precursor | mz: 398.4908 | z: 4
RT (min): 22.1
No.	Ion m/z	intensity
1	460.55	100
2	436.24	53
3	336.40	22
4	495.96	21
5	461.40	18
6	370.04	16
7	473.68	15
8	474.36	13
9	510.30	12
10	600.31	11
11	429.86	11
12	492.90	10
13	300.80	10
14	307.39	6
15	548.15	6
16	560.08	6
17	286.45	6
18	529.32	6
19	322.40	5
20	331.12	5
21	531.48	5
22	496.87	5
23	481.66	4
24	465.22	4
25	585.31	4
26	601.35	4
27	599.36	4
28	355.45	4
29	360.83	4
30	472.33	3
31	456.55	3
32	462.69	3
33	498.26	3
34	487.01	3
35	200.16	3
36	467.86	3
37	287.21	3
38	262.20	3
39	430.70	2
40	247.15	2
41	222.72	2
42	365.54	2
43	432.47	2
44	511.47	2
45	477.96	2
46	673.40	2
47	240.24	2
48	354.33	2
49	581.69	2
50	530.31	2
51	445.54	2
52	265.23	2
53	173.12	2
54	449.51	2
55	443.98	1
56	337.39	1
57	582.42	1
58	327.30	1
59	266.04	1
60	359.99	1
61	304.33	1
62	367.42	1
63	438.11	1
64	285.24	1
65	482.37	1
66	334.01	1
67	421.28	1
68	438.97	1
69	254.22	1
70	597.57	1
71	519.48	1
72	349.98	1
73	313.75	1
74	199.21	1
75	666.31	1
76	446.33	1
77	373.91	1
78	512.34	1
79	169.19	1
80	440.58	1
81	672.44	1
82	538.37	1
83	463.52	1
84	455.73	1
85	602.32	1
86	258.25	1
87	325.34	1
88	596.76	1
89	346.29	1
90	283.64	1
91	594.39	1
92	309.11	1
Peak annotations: y6++ (336.40); y10++ (510.30); b3+ +SSR (331.12); b9++ (460.55)
Candidates:
  SSRIKPPGPTAVPKR 40%
  DGLIIRKPVTVHSR 25%
  anything else 35%
Another sequence also explains some of the peaks.
Neutral mass: 1589.934 Da

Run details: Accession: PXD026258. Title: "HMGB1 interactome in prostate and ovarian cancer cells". Species: Homo sapiens. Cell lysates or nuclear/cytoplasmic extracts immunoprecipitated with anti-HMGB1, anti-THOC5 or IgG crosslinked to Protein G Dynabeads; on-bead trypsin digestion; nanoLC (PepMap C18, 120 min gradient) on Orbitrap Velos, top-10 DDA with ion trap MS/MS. The sample: material: cancer cells. Protease used: trypsin. Mass spectrometer: LTQ Orbitrap Velos. Fragmentation method: CID. Fragment m/z values are accurate only to about 0.5.